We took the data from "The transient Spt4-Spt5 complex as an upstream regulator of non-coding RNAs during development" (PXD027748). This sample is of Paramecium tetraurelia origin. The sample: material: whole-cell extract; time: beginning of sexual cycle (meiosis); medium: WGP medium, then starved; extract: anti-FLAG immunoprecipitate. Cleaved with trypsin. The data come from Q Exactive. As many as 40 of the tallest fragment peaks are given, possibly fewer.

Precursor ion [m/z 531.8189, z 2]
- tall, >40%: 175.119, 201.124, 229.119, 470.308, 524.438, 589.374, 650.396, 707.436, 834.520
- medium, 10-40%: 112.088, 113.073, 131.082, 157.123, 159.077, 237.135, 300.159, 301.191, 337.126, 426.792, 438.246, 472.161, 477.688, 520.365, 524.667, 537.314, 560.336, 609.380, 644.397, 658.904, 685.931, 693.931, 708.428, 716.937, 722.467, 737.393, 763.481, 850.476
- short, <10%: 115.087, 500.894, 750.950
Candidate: DLALIVHGPK
Confidence in the match: 0.99
Next best: -
Mass error: -0.1 ppm; Intensity explained: 28%; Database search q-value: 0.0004; Protein match: Isocitrate dehydrogenase [NADP] (GSPATT00005218001, A0BPK2); Taxon: Paramecium tetraurelia; Measured neutral mass: 1061.623 Da; Order not fixed by the main ion series: D1-L2, G8-K10
Peak labels:
- 201.124: a2
- 229.119: b2
- 834.520: y8
- 650.396: y6
- 763.481: y7
- 300.159: b3
- 438.246: y4
- 537.314: y5
- 301.191: y3